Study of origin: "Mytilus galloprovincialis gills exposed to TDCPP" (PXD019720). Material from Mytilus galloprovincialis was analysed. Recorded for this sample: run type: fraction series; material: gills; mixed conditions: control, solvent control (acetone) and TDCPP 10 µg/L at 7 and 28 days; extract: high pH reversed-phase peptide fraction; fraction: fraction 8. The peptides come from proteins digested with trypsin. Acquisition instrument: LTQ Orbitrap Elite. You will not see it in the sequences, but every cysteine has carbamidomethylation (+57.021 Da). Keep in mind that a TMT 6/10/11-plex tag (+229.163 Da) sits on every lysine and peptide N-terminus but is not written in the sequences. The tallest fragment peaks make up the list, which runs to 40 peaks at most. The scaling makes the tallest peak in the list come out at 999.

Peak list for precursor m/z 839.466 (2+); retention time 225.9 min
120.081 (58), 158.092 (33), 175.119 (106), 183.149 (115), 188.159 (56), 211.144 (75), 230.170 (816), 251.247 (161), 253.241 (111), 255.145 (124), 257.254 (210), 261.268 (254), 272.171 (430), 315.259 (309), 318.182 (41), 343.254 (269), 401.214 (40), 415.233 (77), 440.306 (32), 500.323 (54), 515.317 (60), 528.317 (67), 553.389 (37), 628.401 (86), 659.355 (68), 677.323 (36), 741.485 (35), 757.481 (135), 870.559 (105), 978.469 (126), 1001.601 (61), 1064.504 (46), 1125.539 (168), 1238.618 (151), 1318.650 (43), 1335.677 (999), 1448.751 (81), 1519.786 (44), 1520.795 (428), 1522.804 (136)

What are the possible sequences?
LPLFGLMFEEPR (99%)

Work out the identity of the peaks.
| m/z | ion |
|---|---|
| 120.081 | imm F |
| 158.092 | y1-17 |
| 175.119 | y1 |
| 183.149 | int PL-28 |
| 211.144 | int PL |
| 230.170 | intact tag |
| 255.145 | y2-17 |
| 272.171 | y2 |
| 315.259 | a1 |
| 318.182 | int LFG |
| 343.254 | b1 |
| 401.214 | y3 |
| 415.233 | int PLFG |
| 440.306 | b2 |
| 528.317 | int PLFGL |
| 553.389 | b3 |
| 659.355 | int PLFGLM |
| 677.323 | y5 |
| 757.481 | b5 |
| 870.559 | b6 |
| 978.469 | y8 |
| 1001.601 | b7 |
| 1125.539 | y9 |
| 1238.618 | y10 |
| 1318.650 | y11-17 |
| 1335.677 | y11 |

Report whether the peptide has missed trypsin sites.
No, none.